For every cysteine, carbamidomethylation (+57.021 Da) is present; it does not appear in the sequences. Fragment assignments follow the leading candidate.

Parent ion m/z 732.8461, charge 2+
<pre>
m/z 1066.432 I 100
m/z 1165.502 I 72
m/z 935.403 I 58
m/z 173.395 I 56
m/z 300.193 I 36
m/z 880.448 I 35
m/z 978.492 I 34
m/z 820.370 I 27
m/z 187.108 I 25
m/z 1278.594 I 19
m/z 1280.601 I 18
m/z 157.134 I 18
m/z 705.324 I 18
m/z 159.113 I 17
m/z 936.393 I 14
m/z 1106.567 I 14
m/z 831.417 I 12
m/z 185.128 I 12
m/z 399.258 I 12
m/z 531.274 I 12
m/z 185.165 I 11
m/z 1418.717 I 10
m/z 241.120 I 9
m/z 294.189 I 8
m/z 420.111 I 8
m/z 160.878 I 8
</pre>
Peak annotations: y4 531.274, y6 705.324, y7 820.370, y8 935.403, y9 1066.432, y10 1165.502, y11 1278.594, b2 187.108, b3 300.193, b4 399.258, a2 159.113
Proposed peptides:
* SVIVMDDSSCPVR (0.99)
PTMs: only the fixed ones; Elemental formula: C59H101N17O22S2; Explained intensity: 60%; Backbone bonds with an ion: 7 of 12; Source protein: NADH-quinone oxidoreductase subunit 1 (nqo1, A0A0D8FWY3); Residues: 318-330; Measured neutral mass: 1463.678 Da; Residues whose order the peaks leave open: S1-V2, C10-R13

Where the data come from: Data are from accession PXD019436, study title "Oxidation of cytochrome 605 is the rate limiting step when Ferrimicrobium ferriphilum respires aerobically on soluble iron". The biological material was derived from Ferrimicrobium acidiphilum DSM 19497. Sample conditions: run type: fraction series; strain: DSM 19497; material: cells; fraction: basic reverse phase fraction 06. Proteins were digested with trypsin. The measurements used Orbitrap Fusion as the mass spectrometer and HCD for fragmentation.